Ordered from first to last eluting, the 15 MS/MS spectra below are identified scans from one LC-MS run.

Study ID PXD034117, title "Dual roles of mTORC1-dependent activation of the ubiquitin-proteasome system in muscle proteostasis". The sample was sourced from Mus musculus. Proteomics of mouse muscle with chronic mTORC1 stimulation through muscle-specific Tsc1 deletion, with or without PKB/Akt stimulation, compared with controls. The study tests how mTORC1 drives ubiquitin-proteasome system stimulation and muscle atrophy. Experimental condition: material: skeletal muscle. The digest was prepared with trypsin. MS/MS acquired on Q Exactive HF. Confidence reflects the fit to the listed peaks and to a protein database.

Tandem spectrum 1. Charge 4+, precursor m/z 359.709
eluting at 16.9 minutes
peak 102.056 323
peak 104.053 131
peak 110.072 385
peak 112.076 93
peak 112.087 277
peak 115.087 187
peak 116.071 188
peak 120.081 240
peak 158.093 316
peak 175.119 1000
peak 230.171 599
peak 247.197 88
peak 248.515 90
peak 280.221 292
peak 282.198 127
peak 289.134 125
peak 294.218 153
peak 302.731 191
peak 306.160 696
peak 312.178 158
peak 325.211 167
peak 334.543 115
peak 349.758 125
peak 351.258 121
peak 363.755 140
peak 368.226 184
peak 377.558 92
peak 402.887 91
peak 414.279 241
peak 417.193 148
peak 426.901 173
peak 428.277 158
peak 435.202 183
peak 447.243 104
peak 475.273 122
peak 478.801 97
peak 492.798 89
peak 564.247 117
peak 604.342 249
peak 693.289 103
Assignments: {"y1": 175.119, "y2": 306.160, "y3": 435.202, "y4": 564.247, "y5": 693.289, "b1(2+)": 294.218, "b2(3+)": 248.515, "b4(3+)": 334.543, "b5(3+)": 377.558, "y1-NH3": 158.093, "y2-NH3": 289.134, "y3-H2O": 417.193, "b2-NH3(2+)": 363.755, "b3-NH3(2+)": 428.277, "b4-NH3(2+)": 492.798, "imm. E": 102.056, "imm. M": 104.053, "imm. R-NH3": 112.087, "cleaved tag": 230.171}
Candidates, best first: {"(tmt)-K(tmt)REEEMR": "firm, 99%"}
Molecular formula: C54[13C]8H108N16[15N]2O18S
Explained intensity: 57%
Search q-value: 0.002
Protein match: Transmembrane emp24 domain-containing protein 10 (Tmed10, Q9D1D4)
Stretches of unproven order: none

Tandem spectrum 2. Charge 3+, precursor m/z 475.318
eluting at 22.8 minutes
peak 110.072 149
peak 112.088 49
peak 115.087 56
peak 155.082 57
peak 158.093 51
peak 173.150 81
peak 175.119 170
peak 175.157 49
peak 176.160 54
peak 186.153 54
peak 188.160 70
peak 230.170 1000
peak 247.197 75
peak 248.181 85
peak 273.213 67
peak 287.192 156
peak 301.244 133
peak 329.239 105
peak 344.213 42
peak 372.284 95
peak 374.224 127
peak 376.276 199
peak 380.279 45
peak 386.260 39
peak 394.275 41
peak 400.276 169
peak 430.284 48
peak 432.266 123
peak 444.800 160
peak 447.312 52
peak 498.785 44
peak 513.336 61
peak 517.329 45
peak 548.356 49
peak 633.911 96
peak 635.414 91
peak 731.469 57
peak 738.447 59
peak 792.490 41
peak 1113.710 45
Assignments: {"y1": 376.276, "y2": 513.336, "y5": 738.447, "y6(2+)": 548.356, "b1": 329.239, "a1": 301.244, "imm. H": 110.072, "cleaved tag": 230.170}
Candidates, best first: {"(tmt)-VK(tmt)GPAHK(tmt)": "firm, 99%"}
Molecular formula: C57[13C]12H117N14[15N]3O14
Explained intensity: 42%
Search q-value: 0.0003
Protein match: Dehydrogenase/reductase SDR family member 7C (Dhrs7c, Q8CHS7)
Stretches of unproven order: G3-A5

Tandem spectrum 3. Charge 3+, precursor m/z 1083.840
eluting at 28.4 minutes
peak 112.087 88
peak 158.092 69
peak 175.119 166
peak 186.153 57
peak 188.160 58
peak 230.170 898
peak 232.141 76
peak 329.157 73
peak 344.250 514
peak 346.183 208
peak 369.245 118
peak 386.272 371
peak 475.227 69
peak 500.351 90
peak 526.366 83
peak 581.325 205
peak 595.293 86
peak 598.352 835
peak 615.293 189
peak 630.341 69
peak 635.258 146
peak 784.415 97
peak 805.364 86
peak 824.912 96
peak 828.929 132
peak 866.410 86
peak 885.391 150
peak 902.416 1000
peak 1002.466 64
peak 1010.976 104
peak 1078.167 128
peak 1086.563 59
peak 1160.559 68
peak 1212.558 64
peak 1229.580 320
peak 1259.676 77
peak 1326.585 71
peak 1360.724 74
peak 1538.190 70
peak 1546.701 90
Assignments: {"y1": 175.119, "y2": 232.141, "y3": 346.183, "y4": 475.227, "y5": 635.258, "y7": 805.364, "y8": 902.416, "y9": 1259.676, "y9(2+)": 630.341, "y10": 1360.724, "y12(2+)": 824.912, "y15(2+)": 1010.976, "y21(2+)": 1326.585, "b1": 386.272, "b3": 598.352, "b5": 784.415, "b9": 1229.580, "b9(2+)": 615.293, "b23(2+)": 1538.190, "y1-NH3": 158.092, "y3-NH3": 329.157, "y8-NH3": 885.391, "y15-NH3(2+)": 1002.466, "b3-NH3": 581.325, "b9-NH3": 1212.558, "precursor-NH3(3+)": 1078.167, "imm. R-NH3": 112.087, "cleaved tag": 230.170}
Candidates, best first: {"(tmt)-RPDGEGC(cam)IDENEC(cam)QTK(tmt)PGIC(cam)ENGR": "firm, 99%"}
Molecular formula: C124[13C]8H215N39[15N]2O48S3
Explained intensity: 80%
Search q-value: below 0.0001
Protein match: Fibrillin-1 (Fbn1, Q61554)
Stretches of unproven order: P2-D3, G4-E5, G6-D9, E10-E12, C13-Q14, G18-I19

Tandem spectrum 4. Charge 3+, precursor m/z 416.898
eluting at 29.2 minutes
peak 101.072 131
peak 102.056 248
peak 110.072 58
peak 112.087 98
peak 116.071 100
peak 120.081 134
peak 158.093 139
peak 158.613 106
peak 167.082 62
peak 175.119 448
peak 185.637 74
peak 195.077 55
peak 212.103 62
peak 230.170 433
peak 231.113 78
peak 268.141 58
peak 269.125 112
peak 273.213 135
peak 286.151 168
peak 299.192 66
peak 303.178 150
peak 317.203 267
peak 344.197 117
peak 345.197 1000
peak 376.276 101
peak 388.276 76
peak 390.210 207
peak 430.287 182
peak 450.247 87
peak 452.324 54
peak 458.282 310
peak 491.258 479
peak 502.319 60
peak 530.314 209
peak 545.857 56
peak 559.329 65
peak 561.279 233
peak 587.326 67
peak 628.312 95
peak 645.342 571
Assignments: {"y1": 175.119, "y2": 303.178, "y3": 390.210, "y4": 491.258, "b1": 317.203, "b3": 530.314, "b4": 645.342, "y1-NH3": 158.093, "y2-NH3": 286.151, "b4-NH3": 628.312, "a2": 388.276, "a3": 502.319, "imm. Q": 101.072, "imm. R-NH3": 112.087, "cleaved tag": 230.170}
Candidates, best first: {"(tmt)-SVNDLTSQR": "firm, 99%"}
Molecular formula: C48[13C]4H90N15[15N]O19
Explained intensity: 49%
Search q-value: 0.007
Protein match: Myosin-7 (Myh7, Q91Z83)
Stretches of unproven order: V2-N3

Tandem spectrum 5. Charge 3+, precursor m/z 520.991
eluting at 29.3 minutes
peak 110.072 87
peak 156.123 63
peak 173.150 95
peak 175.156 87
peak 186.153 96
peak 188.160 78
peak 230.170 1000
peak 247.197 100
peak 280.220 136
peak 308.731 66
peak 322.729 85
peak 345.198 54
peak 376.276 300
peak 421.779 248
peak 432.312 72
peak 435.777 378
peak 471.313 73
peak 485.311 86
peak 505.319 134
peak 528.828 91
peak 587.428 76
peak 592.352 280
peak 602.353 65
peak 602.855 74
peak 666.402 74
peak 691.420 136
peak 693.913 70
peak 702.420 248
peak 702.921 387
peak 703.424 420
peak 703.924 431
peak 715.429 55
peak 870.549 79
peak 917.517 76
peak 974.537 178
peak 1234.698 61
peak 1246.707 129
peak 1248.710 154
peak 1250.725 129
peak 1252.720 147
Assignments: {"y1": 376.276, "y2": 505.319, "y3": 592.352, "y4": 691.420, "y6": 917.517, "y7": 974.537, "b1": 587.428, "b2(2+)": 322.729, "b4": 870.549, "b4(2+)": 435.777, "b5(2+)": 485.311, "b6(2+)": 528.828, "cleaved tag": 230.170}
Candidates, best first: {"(tmt)-K(tmt)GPEVSEK(tmt)": "firm, 99%"}
Molecular formula: C61[13C]12H124N13[15N]3O20
Explained intensity: 44%
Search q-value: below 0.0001
Protein match: Titin (Ttn, A2ASS6)
Stretches of unproven order: P3-E4

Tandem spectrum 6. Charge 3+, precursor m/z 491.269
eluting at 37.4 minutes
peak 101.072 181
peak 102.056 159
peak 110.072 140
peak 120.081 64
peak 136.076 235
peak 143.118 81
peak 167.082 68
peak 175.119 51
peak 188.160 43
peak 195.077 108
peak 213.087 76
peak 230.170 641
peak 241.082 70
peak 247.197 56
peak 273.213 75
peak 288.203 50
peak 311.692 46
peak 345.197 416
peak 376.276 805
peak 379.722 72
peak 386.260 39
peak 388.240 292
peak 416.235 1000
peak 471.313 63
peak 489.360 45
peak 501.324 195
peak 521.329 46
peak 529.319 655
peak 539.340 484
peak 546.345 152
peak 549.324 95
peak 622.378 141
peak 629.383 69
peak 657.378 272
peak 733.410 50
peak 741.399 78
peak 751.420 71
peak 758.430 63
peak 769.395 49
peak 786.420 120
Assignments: {"y1": 376.276, "y2": 539.340, "b1": 345.197, "b2": 416.235, "b3": 529.319, "b4": 657.378, "b5": 786.420, "y2-H2O": 521.329, "y3-CH4SO": 622.378, "y4-CH4SO": 751.420, "b5-NH3": 769.395, "a2": 388.240, "a3": 501.324, "a4": 629.383, "a5": 758.430, "imm. Q": 101.072, "imm. E": 102.056, "imm. Y": 136.076, "cleaved tag": 230.170}
Candidates, best first: {"(tmt)-DALQEM(ox)YK(tmt)": "firm, 99%"}
Molecular formula: C59[13C]8H108N12[15N]2O20S
Explained intensity: 79%
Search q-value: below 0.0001
Protein match: 1-acyl-sn-glycerol-3-phosphate acyltransferase gamma (Agpat3, Q9D517)
Stretches of unproven order: none

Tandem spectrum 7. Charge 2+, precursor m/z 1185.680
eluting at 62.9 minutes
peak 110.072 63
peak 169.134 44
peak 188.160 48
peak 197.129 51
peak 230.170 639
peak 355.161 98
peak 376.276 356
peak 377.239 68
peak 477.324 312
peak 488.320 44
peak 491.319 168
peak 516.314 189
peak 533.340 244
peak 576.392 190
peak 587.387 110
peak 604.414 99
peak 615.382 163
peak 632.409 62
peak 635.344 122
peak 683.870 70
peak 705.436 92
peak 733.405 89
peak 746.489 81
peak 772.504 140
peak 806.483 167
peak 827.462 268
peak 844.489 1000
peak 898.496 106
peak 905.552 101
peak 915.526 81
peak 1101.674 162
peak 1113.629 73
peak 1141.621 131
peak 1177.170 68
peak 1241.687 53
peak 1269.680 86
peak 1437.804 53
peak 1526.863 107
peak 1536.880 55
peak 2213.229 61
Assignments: {"y1": 376.276, "y2": 477.324, "y3": 576.392, "y4": 705.436, "y5": 806.483, "y6": 905.552, "y8": 1101.674, "y12": 1526.863, "b1": 377.239, "b2": 533.340, "b3": 632.409, "b5": 844.489, "b6": 915.526, "b8": 1141.621, "b9": 1269.680, "b9(2+)": 635.344, "b10(2+)": 683.870, "b11(2+)": 733.405, "y11-H2O": 1437.804, "b2-NH3": 516.314, "b3-NH3": 615.382, "b5-NH3": 827.462, "b6-NH3": 898.496, "a3": 604.414, "a8": 1113.629, "a9": 1241.687, "precursor-NH3(2+)": 1177.170, "VP-CO internal": 169.134, "VP internal": 197.129, "PEQ internal": 355.161, "cleaved tag": 230.170}
Candidates, best first: {"(tmt)-FRVPDAPEQPVVTEVTK(tmt)": "firm, 99%"}
Molecular formula: C102[13C]8H178N24[15N]2O31
Explained intensity: 87%
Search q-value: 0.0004
Protein match: Titin (Ttn, A2ASS6)
Stretches of unproven order: P4-D5, P7-E8

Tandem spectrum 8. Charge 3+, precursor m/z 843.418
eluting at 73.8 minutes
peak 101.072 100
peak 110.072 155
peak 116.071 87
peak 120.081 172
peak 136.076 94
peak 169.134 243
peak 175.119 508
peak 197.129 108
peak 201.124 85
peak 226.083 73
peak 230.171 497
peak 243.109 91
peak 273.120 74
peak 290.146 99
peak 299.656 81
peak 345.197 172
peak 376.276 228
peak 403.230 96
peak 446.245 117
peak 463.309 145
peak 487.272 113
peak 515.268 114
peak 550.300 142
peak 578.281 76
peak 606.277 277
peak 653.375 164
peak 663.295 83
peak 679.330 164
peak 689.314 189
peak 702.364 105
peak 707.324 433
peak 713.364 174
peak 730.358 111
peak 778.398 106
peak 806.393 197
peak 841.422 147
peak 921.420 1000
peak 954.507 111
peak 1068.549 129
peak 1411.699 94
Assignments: {"y1": 175.119, "y2": 290.146, "y3": 403.230, "y4": 550.300, "y5": 713.364, "y6": 841.422, "y7": 954.507, "y8": 1068.549, "y11": 1411.699, "b1": 345.197, "b2": 446.245, "b3": 606.277, "b4": 707.324, "b5": 806.393, "b6": 921.420, "y2-NH3": 273.120, "b4-H2O": 689.314, "a3": 578.281, "a4": 679.330, "a5": 778.398, "PV-CO internal": 169.134, "PV internal": 197.129, "TV internal": 201.124, "NQ internal": 243.109, "imm. Q": 101.072, "imm. F": 120.081, "imm. Y": 136.076, "cleaved tag": 230.171}
Candidates, best first: {"(tmt)-DTC(cam)TVDPVTNQNLQYFLDR": "firm, 99%"}
Molecular formula: C106[13C]4H171N28[15N]O37S
Explained intensity: 80%
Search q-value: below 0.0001
Protein match: [Pyruvate dehydrogenase (acetyl-transferring)] kinase isozyme 4, mitochondrial (Pdk4, O70571)
Stretches of unproven order: P7-V8, T9-Q11

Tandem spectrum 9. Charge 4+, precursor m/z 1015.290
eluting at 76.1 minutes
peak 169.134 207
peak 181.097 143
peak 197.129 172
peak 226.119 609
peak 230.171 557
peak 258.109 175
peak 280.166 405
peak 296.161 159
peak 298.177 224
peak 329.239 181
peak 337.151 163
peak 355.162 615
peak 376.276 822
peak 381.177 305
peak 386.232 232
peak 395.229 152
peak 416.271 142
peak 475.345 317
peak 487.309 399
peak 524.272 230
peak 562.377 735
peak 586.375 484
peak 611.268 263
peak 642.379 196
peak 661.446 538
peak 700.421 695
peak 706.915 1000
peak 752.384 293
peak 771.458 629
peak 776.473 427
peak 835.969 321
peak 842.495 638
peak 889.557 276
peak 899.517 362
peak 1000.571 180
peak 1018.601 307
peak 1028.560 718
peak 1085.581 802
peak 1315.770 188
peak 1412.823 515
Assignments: {"y1": 376.276, "y2": 475.345, "y3": 562.377, "y4": 661.446, "y5": 776.473, "y6": 889.557, "y7": 1018.601, "y10": 1315.770, "y11": 1412.823, "y11(2+)": 706.915, "b1": 329.239, "b2": 416.271, "b3": 487.309, "b4": 586.375, "b5": 700.421, "b6": 771.458, "b7": 842.495, "b8": 899.517, "b9": 1028.560, "b10": 1085.581, "a9": 1000.571, "PV-CO internal": 169.134, "PV internal": 197.129, "PQ internal": 226.119, "QE internal": 258.109, "PVT-H2O internal": 280.166, "PPT internal": 296.161, "PVT internal": 298.177, "EPQ-H2O internal": 337.151, "EPQ internal": 355.162, "EGPP internal": 381.177, "PPTV internal": 395.229, "PPTVE internal": 524.272, "PPGETE internal": 611.268, "cleaved tag": 230.171}
Candidates, best first: {"(tmt)-VSAVNAAGEGPPGETEPVTVAEPQEPPTVELDVSVK(tmt)": "firm, 99%"}
Molecular formula: C172[13C]8H291N41[15N]2O62
Explained intensity: 92%
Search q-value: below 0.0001
Protein match: Titin (Ttn, A2ASS6)
Stretches of unproven order: P11-E25, P27-V29

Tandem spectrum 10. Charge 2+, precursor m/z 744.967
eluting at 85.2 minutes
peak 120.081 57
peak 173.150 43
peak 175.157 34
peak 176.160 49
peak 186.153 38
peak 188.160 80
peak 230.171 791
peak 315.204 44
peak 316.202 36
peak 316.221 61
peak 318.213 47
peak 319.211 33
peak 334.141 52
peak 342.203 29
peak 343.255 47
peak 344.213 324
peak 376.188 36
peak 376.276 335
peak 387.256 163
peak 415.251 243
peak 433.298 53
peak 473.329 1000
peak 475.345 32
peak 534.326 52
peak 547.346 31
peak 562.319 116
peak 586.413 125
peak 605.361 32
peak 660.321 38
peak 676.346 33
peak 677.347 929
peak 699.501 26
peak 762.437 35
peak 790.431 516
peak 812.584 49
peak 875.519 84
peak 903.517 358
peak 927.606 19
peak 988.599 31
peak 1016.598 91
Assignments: {"y1": 376.276, "y2": 473.329, "y3": 586.413, "y4": 699.501, "y5": 812.584, "y6": 927.606, "b1": 344.213, "b2": 415.251, "b3": 562.319, "b4": 677.347, "b5": 790.431, "b6": 903.517, "b7": 1016.598, "b4-NH3": 660.321, "a1": 316.221, "a2": 387.256, "a3": 534.326, "a5": 762.437, "a6": 875.519, "a7": 988.599, "AFD internal": 334.141, "DLL internal": 342.203, "FDL internal": 376.188, "imm. F": 120.081, "cleaved tag": 230.171}
Candidates, best first: {"(tmt)-NAFDLLLPK(tmt)": "firm, 99%"}
Molecular formula: C65[13C]8H119N13[15N]2O17
Explained intensity: 90%
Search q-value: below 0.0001
Protein match: Adenylosuccinate lyase (Adsl, P54822)
Stretches of unproven order: none

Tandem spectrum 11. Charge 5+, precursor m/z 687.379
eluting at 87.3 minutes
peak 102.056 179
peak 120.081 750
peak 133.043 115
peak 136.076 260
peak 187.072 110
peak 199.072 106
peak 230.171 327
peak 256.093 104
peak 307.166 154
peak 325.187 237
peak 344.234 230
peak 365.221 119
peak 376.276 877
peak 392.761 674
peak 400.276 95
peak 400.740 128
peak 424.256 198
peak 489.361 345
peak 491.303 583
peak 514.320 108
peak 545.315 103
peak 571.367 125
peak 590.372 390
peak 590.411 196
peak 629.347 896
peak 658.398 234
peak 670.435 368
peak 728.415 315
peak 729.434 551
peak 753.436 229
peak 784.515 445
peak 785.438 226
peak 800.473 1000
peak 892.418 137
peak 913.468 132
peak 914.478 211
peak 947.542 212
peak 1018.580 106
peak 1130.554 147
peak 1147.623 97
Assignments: {"y1": 376.276, "y2": 489.361, "y3": 590.411, "y4(2+)": 344.234, "y5": 784.515, "y5(2+)": 392.761, "b2": 400.276, "b3": 514.320, "b4": 629.347, "b5": 728.415, "b6": 785.438, "b7": 914.478, "b9": 1130.554, "y4-NH3": 670.435, "GE internal": 187.072, "PLN internal": 325.187, "PLNV internal": 424.256, "imm. E": 102.056, "cleaved tag": 230.171}
Candidates, best first: {"(tmt)-AVNDVGESEPSLPLNVVIQDDEVPPTIK(tmt)": "good, 90%"}
Molecular formula: C146[13C]8H252N34[15N]2O51
Explained intensity: 52%
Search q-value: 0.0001
Protein match: Titin (Ttn, A2ASS6)
Stretches of unproven order: A1-V2, S8-E9, P10-V23
Probable second peptide in the scan: (tmt)-VESLAAFAEC(cam)YVDK(tmt)/3 at m/z 687.37, with y2 491.303, b3 545.315, y3 590.372, b4 658.398, b5 729.434, y4 753.436, b6 800.473, y5 913.468, b7 947.542, b8 1018.580, b9 1147.623

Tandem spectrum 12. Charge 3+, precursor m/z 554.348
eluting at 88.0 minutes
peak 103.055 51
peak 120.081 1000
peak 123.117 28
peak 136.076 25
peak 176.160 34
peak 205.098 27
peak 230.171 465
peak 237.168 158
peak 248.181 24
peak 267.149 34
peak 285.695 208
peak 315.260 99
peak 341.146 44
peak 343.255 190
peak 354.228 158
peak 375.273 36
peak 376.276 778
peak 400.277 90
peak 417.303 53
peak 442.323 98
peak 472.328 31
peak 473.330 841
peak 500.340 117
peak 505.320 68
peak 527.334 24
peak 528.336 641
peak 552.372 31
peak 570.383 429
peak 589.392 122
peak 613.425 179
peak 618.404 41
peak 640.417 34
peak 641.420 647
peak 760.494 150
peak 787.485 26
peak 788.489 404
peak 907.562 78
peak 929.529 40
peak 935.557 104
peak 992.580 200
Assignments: {"y1": 376.276, "y2": 473.330, "y2(2+)": 237.168, "y3": 570.383, "y3(2+)": 285.695, "b1": 343.255, "b2": 400.277, "b3": 528.336, "b4": 641.420, "b5": 788.489, "b6": 935.557, "b7": 992.580, "y3-H2O": 552.372, "a1": 315.260, "a3": 500.340, "a4": 613.425, "a5": 760.494, "a6": 907.562, "FG internal": 205.098, "imm. F": 120.081, "cleaved tag": 230.171}
Candidates, best first: {"(tmt)-IGQLFFGVPPK(tmt)": "firm, 99%"}
Molecular formula: C76[13C]8H131N15[15N]2O17
Explained intensity: 88%
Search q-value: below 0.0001
Protein match: Golgi to ER traffic protein 4 homolog (Get4, Q9D1H7)
Stretches of unproven order: none

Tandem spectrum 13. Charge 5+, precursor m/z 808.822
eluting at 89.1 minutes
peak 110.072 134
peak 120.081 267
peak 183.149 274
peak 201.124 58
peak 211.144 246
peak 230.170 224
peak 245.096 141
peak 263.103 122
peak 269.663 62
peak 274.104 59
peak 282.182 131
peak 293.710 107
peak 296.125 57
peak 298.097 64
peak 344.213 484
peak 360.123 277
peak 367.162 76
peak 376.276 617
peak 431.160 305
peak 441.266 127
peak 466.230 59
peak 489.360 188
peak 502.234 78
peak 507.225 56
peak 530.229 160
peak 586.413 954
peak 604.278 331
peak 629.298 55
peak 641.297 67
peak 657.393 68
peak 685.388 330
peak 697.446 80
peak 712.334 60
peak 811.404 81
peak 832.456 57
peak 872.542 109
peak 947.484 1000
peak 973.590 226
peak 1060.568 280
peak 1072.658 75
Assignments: {"y1": 376.276, "y2": 489.360, "y3": 586.413, "y3(2+)": 293.710, "y6": 872.542, "y7": 973.590, "y8": 1072.658, "b1": 344.213, "b2": 441.266, "b4": 685.388, "b5": 832.456, "b6": 947.484, "b7": 1060.568, "y4-NH3": 697.446, "a4": 657.393, "IP-CO internal": 183.149, "VT internal": 201.124, "IP internal": 211.144, "PM(ox) internal": 245.096, "FD internal": 263.103, "GES internal": 274.104, "PLA internal": 282.182, "C(cam)H internal": 298.097, "PM(ox)D internal": 360.123, "APM(ox)D internal": 431.160, "PFFD internal": 507.225, "PM(ox)DAV internal": 530.229, "PPFFD internal": 604.278, "PM(ox)DAVV internal": 629.298, "PLAPM(ox)D internal": 641.297, "imm. H": 110.072, "imm. F": 120.081, "cleaved tag": 230.170}
Candidates, best first: {"(tmt)-NPPFFDIPLAPM(ox)DAVVGESADLEC(cam)HVTGTQPIK(tmt)": "good, 90%"}
Molecular formula: C175[13C]8H285N41[15N]2O55S2
Explained intensity: 94%
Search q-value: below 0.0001
Protein match: Titin (Ttn, A2ASS6)
Stretches of unproven order: P3-F4, P8-H25, G28-Q30

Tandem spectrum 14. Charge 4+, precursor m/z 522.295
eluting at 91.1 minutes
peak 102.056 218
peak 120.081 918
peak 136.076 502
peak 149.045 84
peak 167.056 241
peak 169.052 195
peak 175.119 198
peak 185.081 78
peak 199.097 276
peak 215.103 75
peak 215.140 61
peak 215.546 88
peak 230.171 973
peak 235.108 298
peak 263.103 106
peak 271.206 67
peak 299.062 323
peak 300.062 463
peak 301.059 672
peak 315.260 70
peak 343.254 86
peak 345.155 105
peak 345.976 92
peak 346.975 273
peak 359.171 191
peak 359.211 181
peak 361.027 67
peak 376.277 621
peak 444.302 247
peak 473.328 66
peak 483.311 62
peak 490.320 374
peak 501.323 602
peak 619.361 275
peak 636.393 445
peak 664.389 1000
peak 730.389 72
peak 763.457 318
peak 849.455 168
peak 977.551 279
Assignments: {"y1": 376.277, "y2": 490.320, "y3": 619.361, "y5": 849.455, "b1": 343.254, "b2": 444.302, "b3": 501.323, "b4": 664.389, "b5": 763.457, "b7": 977.551, "y4-H2O": 730.389, "b3-H2O": 483.311, "a1": 315.260, "a3": 473.328, "a4": 636.393, "VD internal": 215.103, "LT internal": 215.140, "DF-CO internal": 235.108, "DF internal": 263.103, "imm. E": 102.056, "imm. F": 120.081, "imm. Y": 136.076, "cleaved tag": 230.171}
Candidates, best first: {"(tmt)-ITGYVVDFLTEENK(tmt)": "firm, 99%"}
Molecular formula: C90[13C]8H154N18[15N]2O29
Explained intensity: 69%
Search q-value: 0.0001
Protein match: Titin (Ttn, A2ASS6)
Stretches of unproven order: V6-D7, F8-L9, T10-E11

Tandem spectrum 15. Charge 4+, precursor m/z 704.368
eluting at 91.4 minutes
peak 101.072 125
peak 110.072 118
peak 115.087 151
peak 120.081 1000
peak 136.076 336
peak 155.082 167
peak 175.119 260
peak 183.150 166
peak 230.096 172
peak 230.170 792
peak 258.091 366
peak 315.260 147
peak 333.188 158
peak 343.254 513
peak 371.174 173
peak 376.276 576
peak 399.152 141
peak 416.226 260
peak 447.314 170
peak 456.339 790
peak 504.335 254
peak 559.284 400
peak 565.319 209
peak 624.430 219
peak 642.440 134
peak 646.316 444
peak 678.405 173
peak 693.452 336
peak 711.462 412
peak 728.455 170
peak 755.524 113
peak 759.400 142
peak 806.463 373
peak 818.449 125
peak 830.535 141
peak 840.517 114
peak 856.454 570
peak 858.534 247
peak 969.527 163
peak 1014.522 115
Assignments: {"y1": 175.119, "y3": 333.188, "y5": 559.284, "y6": 646.316, "y7": 759.400, "y8": 856.454, "b1": 343.254, "b2": 456.339, "b4": 624.430, "b5": 711.462, "b6": 858.534, "b5-H2O": 693.452, "b6-H2O": 840.517, "a1": 315.260, "a6": 830.535, "GP internal": 155.082, "PC(cam)-CO internal": 230.096, "PC(cam) internal": 258.091, "PC(cam)I internal": 371.174, "PGED internal": 399.152, "imm. Q": 101.072, "imm. F": 120.081, "cleaved tag": 230.170}
Candidates, best first: {"(tmt)-LLPASFPC(cam)IFGPGEDQPLSPEASR": "good, 90%"}
Molecular formula: C124[13C]4H197N30[15N]O38S
Explained intensity: 68%
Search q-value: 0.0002
Protein match: 5-oxoprolinase (Oplah, Q8K010)
Stretches of unproven order: P3-A4, P7-Q16, P20-E21, A22-S23